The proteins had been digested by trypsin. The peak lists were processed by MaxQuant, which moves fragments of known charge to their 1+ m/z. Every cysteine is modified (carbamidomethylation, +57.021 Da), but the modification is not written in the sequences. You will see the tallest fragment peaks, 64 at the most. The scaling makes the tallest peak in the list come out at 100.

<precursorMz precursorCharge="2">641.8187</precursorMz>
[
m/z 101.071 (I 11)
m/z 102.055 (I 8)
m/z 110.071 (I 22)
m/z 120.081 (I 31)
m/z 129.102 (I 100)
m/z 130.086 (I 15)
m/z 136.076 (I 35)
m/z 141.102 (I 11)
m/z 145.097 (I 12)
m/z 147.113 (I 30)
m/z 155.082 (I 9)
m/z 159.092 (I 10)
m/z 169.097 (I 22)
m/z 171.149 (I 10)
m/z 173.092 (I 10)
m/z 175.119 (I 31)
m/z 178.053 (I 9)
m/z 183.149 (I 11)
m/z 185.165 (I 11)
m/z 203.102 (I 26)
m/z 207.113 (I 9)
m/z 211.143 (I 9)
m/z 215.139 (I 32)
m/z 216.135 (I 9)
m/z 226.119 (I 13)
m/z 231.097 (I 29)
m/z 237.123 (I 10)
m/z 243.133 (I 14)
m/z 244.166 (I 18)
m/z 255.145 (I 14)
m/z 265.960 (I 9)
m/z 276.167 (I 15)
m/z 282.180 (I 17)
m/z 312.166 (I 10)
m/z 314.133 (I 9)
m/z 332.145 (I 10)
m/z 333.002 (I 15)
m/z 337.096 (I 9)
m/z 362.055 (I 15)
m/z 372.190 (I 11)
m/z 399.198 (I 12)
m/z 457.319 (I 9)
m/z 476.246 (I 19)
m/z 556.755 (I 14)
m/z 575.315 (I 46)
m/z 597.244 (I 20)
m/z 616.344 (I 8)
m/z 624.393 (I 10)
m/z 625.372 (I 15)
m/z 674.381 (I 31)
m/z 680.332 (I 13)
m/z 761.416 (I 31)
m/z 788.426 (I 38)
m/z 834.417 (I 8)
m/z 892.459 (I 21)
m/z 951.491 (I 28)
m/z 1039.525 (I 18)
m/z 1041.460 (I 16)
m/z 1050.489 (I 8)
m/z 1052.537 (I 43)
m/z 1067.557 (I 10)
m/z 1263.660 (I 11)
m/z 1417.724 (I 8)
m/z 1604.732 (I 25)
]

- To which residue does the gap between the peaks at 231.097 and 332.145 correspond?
  A difference of 101.048 is observed; it matches threonine (T), residue mass 101.048.

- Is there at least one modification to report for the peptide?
  No, nothing to report.

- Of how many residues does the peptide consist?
  It contains 11 residues.

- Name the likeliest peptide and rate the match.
  1. TETYNVVAETR (confidence 99%)

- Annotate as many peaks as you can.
  102.055 [imm(E)], 136.076 [imm(Y)], 175.119 [y1], 203.102 [a2], 231.097 [b2], 276.167 [y2], 314.133 [b3-H2O], 332.145 [b3], 476.246 [y4], 575.315 [y5], 674.381 [y6], 788.426 [y7], 951.491 [y8], 1052.537 [y9]